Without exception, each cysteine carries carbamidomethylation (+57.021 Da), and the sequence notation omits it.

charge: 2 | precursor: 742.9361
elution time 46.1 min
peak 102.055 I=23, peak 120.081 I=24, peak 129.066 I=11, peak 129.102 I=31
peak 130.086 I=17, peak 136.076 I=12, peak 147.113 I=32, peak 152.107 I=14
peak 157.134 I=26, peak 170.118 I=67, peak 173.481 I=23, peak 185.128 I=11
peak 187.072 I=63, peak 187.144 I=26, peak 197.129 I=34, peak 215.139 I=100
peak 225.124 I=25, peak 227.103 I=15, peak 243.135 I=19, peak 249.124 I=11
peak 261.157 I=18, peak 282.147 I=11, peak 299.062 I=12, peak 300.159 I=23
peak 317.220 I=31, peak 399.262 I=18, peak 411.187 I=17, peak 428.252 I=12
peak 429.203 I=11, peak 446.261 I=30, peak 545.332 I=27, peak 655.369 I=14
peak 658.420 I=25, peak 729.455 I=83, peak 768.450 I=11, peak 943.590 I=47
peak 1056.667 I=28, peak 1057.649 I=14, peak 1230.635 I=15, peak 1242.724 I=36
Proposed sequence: EIGELK[hydroxyisobutyryl]ALVEGIK (high, 90%)
Precursor mass error: +5.3 ppm
Neutral mass: 1483.858 Da
Stretches of unproven order: E1-I2, G11-I12
Ions assigned:
peak 102.055 I=23 a1, peak 120.081 I=24 none, peak 129.066 I=11 none, peak 129.102 I=31 y1-18
peak 130.086 I=17 y1-17, peak 136.076 I=12 none, peak 147.113 I=32 y1, peak 152.107 I=14 none
peak 157.134 I=26 internal AL-28, peak 170.118 I=67 none, peak 173.481 I=23 none, peak 185.128 I=11 internal AL
peak 187.072 I=63 internal GE, peak 187.144 I=26 none, peak 197.129 I=34 none, peak 215.139 I=100 a2
peak 225.124 I=25 b2-18, peak 227.103 I=15 none, peak 243.135 I=19 b2, peak 249.124 I=11 none
peak 261.157 I=18 none, peak 282.147 I=11 b3-18, peak 299.062 I=12 none, peak 300.159 I=23 b3
peak 317.220 I=31 y3, peak 399.262 I=18 internal LK[hydroxyisobutyryl]A, peak 411.187 I=17 b4-18, peak 428.252 I=12 y4-18
peak 429.203 I=11 b4, peak 446.261 I=30 y4, peak 545.332 I=27 y5, peak 655.369 I=14 none
peak 658.420 I=25 y6, peak 729.455 I=83 y7, peak 768.450 I=11 none, peak 943.590 I=47 y8
peak 1056.667 I=28 y9, peak 1057.649 I=14 none, peak 1230.635 I=15 none, peak 1242.724 I=36 y11

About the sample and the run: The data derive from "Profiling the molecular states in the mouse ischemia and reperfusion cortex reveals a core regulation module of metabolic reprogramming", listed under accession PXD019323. Species of origin: Mus musculus. The peptides come from proteins digested with trypsin. Recorded with HCD fragmentation (instrument: Q Exactive Plus).